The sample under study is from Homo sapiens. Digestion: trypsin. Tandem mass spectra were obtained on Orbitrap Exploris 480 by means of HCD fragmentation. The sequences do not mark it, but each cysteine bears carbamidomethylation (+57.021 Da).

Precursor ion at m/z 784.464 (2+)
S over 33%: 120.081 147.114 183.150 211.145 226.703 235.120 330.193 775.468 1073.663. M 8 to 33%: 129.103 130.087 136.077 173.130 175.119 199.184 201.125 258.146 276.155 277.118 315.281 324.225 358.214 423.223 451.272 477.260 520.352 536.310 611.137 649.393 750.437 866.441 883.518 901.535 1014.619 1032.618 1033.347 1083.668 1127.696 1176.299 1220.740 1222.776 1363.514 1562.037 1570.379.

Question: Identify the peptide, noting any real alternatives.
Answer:
1. HPLFPLLTLLFEK | 0.99

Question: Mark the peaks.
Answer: immonium F 120.081, y1-H2O 129.103, y1-NH3 130.087, y1 147.114, PL-CO internal 183.150, PL internal 211.145, b2 235.120, y2-H2O 258.146, y2 276.155, FE internal 277.118, b3-H2O 330.193, PLF internal 358.214, y3 423.223, b8-H2O++ 451.272, b4-H2O 477.260, y4 536.310, y5 649.393, y6 750.437, p-H2O++ 775.468, b8-H2O 901.535, b9-H2O 1014.619, b9 1032.618, y9 1073.663, b10-H2O 1127.696, y10 1220.740

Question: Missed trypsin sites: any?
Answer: No missed sites.

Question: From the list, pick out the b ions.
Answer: b2 and b9.

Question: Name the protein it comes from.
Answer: Homeobox protein PKNOX2 (PKNOX2, Q96KN3), residues 77 to 89.

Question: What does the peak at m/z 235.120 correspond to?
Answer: m/z 235.120 is labelled b2, which refers to the first 2 residues (HP), charge 1+.